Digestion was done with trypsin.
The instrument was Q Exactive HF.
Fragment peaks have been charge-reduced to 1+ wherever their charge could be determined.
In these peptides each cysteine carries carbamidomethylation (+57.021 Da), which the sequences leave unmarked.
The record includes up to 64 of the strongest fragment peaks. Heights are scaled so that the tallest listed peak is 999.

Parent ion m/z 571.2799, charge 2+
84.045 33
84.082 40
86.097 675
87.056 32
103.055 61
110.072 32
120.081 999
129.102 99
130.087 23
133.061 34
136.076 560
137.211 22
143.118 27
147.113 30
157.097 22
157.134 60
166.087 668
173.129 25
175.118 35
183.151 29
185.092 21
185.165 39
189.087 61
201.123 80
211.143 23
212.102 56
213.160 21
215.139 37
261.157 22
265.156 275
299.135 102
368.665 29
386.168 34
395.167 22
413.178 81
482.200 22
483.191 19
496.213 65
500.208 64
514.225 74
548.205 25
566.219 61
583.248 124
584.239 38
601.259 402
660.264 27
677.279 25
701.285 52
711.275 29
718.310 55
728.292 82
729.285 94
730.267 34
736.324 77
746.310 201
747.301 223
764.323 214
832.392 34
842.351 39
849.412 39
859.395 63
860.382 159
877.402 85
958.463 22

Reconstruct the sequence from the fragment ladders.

The uncharged mass of the precursor at m/z 571.2799 (2+) is 1140.545 Da.

b ladder, read from the N-terminal end, beginning with a proton (1.007):
b2 185.092: +184.085 = a gap that could be P + S
b3 299.135: +114.043 = N
b4 386.168: +87.033 = S
b5 500.208: +114.040 = N
b6 601.259: +101.051 = T
b7 764.323: +163.064 = Y
b8 877.402: +113.079 = L/I
Whole peptide (MH+, less water) minus the last b ion: 246.14 = a gap that could be F + V

Reading, N- to C-terminus: {184.085}NSNTYL{246.14} (unresolved stretches are given as masses). Read L as L or I.

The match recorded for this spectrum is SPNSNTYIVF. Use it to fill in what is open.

- SP: calculated 184.085, observed 184.085
- VF: calculated 246.137, observed 246.14
Peptide mass: 1140.545 Da (calculated).

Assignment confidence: 99%
Explained peaks: immonium L/I = 86.097; immonium N = 87.056; immonium F = 120.081; immonium Y = 136.076; a2 = 157.097; y1 = 166.087; b2 = 185.092; internal IV-CO = 185.165; internal PN = 212.102; internal IV = 213.160; y2 = 265.156; b3 = 299.135; b4 = 386.168; internal PNSN = 413.178; b5-H2O = 482.200; b5 = 500.208; internal PNSNT = 514.225; b6-H2O = 583.248; b6-NH3 = 584.239; b6 = 601.259; a7 = 736.324; b7-H2O = 746.310; b7-NH3 = 747.301; b7 = 764.323; a8 = 849.412; b8-H2O = 859.395; b8-NH3 = 860.382; b8 = 877.402; b9-H2O = 958.463